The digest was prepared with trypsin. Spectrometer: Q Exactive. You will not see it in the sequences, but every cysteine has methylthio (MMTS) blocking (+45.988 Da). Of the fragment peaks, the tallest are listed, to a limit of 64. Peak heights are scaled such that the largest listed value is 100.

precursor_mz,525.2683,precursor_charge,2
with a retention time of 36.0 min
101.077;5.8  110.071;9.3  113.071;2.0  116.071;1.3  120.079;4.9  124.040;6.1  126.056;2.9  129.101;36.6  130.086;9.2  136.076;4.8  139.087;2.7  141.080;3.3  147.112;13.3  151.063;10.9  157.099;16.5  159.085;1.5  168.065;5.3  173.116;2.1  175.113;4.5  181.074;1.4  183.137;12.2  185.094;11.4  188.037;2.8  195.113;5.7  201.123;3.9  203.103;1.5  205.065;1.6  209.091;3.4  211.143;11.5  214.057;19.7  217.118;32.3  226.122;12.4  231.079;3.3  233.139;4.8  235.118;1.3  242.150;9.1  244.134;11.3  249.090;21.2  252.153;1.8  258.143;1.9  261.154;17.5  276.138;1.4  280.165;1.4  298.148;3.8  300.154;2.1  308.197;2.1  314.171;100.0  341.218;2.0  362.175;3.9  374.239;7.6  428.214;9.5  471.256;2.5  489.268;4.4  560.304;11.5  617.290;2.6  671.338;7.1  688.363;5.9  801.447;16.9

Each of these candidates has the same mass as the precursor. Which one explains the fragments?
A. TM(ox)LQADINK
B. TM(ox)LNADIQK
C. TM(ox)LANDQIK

A, which is TM(ox)LQADINK.

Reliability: 99%
Labelled peaks:
* 129.101 = y1-H2O+
* 130.086 = y1-NH3+
* 147.112 = y1+
* 185.094 = b2-CH4SO+
* 231.079 = b2-H2O+
* 249.090 = b2+
* 261.154 = y2+
* 300.154 = int ADI
* 362.175 = b3+
* 374.239 = y3+
* 428.214 = int LQAD
* 471.256 = y4-H2O+
* 489.268 = y4+
* 560.304 = y5+
* 671.338 = y6-NH3+
* 688.363 = y6+
* 801.447 = y7+